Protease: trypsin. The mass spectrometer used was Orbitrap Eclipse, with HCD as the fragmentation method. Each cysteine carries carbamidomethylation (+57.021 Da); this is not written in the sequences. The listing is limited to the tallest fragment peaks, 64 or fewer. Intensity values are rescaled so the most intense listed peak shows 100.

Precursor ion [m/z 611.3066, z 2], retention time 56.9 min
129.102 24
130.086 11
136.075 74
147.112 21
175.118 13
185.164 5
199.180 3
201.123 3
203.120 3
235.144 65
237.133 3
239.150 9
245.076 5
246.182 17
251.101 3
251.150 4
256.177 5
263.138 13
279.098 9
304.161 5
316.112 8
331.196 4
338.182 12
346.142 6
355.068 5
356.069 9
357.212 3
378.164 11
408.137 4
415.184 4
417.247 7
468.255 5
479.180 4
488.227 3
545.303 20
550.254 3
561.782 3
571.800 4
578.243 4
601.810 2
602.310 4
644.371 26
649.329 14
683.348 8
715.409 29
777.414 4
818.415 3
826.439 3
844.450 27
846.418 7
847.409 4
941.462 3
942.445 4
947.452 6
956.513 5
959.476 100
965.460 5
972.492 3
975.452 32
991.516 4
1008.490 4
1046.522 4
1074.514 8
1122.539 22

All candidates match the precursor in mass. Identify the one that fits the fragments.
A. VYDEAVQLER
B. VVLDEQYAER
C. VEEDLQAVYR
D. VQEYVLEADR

Pick A, VYDEAVQLER. Matching the b and y ions to the spectrum gives 12 for A, 5 for B, 4 for C and 3 for D.

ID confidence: high, 99%
Peaks accounted for: 175.118: y1 | 304.161: y2 | 417.247: y3 | 545.303: y4 | 644.371: y5 | 715.409: y6 | 844.450: y7 | 959.476: y8 | 1122.539: y9 | 263.138: b2 | 378.164: b3 | 578.243: b5 | 826.439: y7-H2O | 941.462: y8-H2O | 942.445: y8-NH3 | 235.144: a2 | 245.076: int DE | 251.101: int YD-CO | 279.098: int YD | 316.112: int DEA | 408.137: int YDE | 415.184: int DEAV | 479.180: int YDEA | 136.075: immonium Y